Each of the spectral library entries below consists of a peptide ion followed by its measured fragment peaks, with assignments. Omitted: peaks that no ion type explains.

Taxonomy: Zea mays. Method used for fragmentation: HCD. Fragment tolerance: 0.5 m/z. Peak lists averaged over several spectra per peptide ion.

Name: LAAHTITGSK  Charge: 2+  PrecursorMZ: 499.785
185.1, Intensität 85 [b2+]; 248.1, Intensität 4 [b5++]; 407.9, Intensität 89 [y8++]; 443.3, Intensität 100 [y9++]; 607.4, Intensität 39 [b6+];
765.6, Intensität 6 [b8+]; 796.5, Intensität 14 [y8-H2O+]; 814.5, Intensität 76 [y8+]; 815.5, Intensität 23 [y8+ isotope]
Match probability: 0.99

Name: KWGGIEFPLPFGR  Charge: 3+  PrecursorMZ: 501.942
429.4, Intensität 6 [b4+]; 459.3, Intensität 25 [y4-NH3+]; 514.4, Intensität 10 [a5+]; 542.4, Intensität 22 [b5+]; 589.4, Intensität 25 [y5+];
671.4, Intensität 71 [b6+]; 672.4, Intensität 21 [b6+ isotope]; 686.5, Intensität 94 [y6+]; 687.5, Intensität 30 [y6+ isotope]; 790.5, Intensität 19 [a7+];
800.5, Intensität 11 [b7-H2O+]; 818.5, Intensität 100 [b7+]; 819.5, Intensität 36 [b7+ isotope]; 833.6, Intensität 6 [y7+]
Match probability: 0.99

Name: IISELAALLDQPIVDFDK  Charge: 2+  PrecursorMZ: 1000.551
147.1, Intensität 24 [y1+]; 199.2, Intensität 42 [a2+]; 227.2, Intensität 41 [b2+]; 262.2, Intensität 35 [y2+]; 296.2, Intensität 22 [b3-H2O+];
314.3, Intensität 26 [b3+]; 409.3, Intensität 35 [y3+]; 425.3, Intensität 41 [b4-H2O+]; 443.3, Intensität 32 [b4+]; 524.3, Intensität 65 [y4+];
623.4, Intensität 64 [y5+]; 680.5, Intensität 25 [b7-H2O+]; 698.5, Intensität 44 [b7+]; 833.5, Intensität 100 [y7+]; 834.6, Intensität 46 [y7+ isotope];
961.7, Intensität 23 [y8+]; 1076.6, Intensität 58 [y9+]; 1077.6, Intensität 25 [y9+ isotope]; 1189.7, Intensität 67 [y10+]; 1190.7, Intensität 41 [y10+ isotope];
1302.7, Intensität 42 [y11+]; 1303.8, Intensität 23 [y11+ isotope]; 1373.8, Intensität 34 [y12+]; 1374.8, Intensität 28 [y12+ isotope]; 1444.8, Intensität 30 [y13+];
1445.9, Intensität 24 [y13+ isotope]
Match probability: 0.99